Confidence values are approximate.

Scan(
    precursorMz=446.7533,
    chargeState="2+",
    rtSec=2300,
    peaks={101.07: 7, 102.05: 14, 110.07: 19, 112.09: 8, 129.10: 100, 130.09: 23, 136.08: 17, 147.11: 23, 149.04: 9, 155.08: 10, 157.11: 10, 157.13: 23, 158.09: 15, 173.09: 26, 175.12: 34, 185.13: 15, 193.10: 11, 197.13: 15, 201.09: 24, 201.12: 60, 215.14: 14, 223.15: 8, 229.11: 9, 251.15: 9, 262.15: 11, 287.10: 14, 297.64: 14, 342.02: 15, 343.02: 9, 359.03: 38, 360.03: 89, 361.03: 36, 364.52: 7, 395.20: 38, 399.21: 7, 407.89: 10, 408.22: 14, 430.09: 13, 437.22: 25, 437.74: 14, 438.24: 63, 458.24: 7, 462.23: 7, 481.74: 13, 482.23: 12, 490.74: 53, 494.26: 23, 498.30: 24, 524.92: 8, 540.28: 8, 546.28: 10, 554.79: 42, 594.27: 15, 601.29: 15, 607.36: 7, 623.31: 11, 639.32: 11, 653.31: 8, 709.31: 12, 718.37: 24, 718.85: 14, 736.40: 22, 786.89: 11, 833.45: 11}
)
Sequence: RLVEYGR
Probability correct: 90%
Chemical formula: C39H65N13O11
Precursor mass error: -0.7 ppm
Share of listed intensity explained: 20%
Backbone bonds with an ion: 4 of 6
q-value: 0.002
Precursor neutral mass: 891.492 Da
Order taken from the database: V3-E4, Y5-G6
Fragment assignments:
  102.05 immonium E
  112.09 immonium R-17
  136.08 immonium Y
  157.11 y(1)-18
  158.09 y(1)-17
  175.12 y(1)
  395.20 y(3)
  438.24 precursor-17(2+)
  498.30 b(4)
  623.31 y(5)
  736.40 y(6)

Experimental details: Sample details: material: cell lysate; treatment: vehicle (DMSO); time: 4 h. Enzyme used for proteolysis: trypsin. The mass spectrometer used for acquisition was Orbitrap Fusion.